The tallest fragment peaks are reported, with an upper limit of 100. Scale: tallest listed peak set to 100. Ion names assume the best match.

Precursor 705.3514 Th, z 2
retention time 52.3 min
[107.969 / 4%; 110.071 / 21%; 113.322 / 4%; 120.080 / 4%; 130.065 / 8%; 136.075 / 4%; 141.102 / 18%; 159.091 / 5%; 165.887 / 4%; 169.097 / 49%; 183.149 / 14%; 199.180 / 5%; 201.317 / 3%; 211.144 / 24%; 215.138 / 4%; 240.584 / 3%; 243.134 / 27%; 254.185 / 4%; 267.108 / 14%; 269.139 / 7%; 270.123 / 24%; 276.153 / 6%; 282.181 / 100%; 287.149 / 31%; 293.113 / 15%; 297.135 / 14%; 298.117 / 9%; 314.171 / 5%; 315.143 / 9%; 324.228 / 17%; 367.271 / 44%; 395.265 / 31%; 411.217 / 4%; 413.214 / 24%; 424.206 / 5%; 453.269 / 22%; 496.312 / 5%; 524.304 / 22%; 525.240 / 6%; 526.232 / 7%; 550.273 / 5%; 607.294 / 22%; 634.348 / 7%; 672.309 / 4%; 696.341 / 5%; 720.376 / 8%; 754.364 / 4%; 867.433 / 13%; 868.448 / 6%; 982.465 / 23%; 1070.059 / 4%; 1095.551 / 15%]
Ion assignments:
110.071 imm(H)
120.080 imm(F)
159.091 imm(W)
276.153 y2+
287.149 a2+
297.135 b2-H2O+
298.117 b2-NH3+
315.143 b2+
413.214 y3+
525.240 b4-H2O+
526.232 b4-NH3+
550.273 y4+
607.294 y5+
672.309 b5-H2O+
696.341 prec-H2O++
720.376 y6+
867.433 y7+
982.465 y8+
1095.551 y9+
Best match: QWIDFIGHHEK
Estimated probability: 99%
Lower-ranked matches: none close
Mods: none; Elemental formula: C66H92N18O17; Share of listed intensity explained: 31%; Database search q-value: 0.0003; From protein: DinB family protein (PV946_18650, A0AAP3YHA9); Location: 136-146; Organism: Bacillus amyloliquefaciens; Precursor neutral mass: 1408.688 Da; Residues the ladder does not order: Q1-W2, E10-K11

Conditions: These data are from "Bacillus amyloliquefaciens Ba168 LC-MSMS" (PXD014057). The sample analysed here came from Bacillus amyloliquefaciens. Sample conditions: strain: Ba168 (CGMCC 6462); material: culture supernatant proteins; medium: inorganic nitrogen medium (glucose, ammonium sulfate); time: 72 h; extract: ammonium sulfate precipitate, tryptic digest. Proteins were cut into peptides with trypsin. Mass spectrometer used: Q Exactive.